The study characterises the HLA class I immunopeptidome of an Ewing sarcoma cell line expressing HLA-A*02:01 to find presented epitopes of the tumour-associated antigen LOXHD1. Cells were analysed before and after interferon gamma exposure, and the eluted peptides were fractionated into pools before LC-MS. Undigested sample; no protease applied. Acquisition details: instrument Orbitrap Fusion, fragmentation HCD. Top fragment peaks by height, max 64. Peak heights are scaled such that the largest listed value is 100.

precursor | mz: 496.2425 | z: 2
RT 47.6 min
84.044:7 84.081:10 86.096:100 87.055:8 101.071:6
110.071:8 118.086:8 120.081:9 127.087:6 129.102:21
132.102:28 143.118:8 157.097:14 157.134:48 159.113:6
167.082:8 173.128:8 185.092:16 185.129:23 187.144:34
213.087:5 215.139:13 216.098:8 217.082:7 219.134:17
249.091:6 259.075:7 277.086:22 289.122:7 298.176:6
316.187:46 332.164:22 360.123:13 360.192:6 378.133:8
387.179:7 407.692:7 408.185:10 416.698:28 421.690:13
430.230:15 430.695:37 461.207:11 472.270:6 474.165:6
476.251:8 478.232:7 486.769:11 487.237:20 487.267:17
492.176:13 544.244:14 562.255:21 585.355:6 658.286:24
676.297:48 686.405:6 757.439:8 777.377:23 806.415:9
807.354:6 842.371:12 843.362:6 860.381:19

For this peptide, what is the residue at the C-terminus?
Residue: leucine or isoleucine (L/I).

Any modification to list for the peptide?
Yes, the peptide carries oxidation on M3.

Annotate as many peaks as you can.
ion	m/z
y1	132.102
y2	219.134
y3	316.187
y4	430.230
y7	807.354
b2	185.129
b3	332.164
b4	461.207
b5	562.255
b6	676.297
b8	860.381
y3-18	298.176
b5-18	544.244
b6-18	658.286
b8-18	842.371
b8-17	843.362
a2	157.134
p-18^2+	487.237
internal-PS-28	157.097
internal-PS-18	167.082
internal-PS	185.092
internal-TN	216.098
internal-M(+15.99)E-28	249.091
internal-M(+15.99)E-18	259.075
internal-M(+15.99)E	277.086
internal-M(+15.99)ET-18	360.123
internal-M(+15.99)ET	378.133
internal-M(+15.99)ETN	492.176
imm. E-18	84.044
imm. L/I	86.096
imm. N	87.055

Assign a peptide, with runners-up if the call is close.
AIM(+15.99)ETNPSI, secure, 99%

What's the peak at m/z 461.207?
m/z 461.207 is due to b4, that is, the first 4 residues (AIME), charge 1+.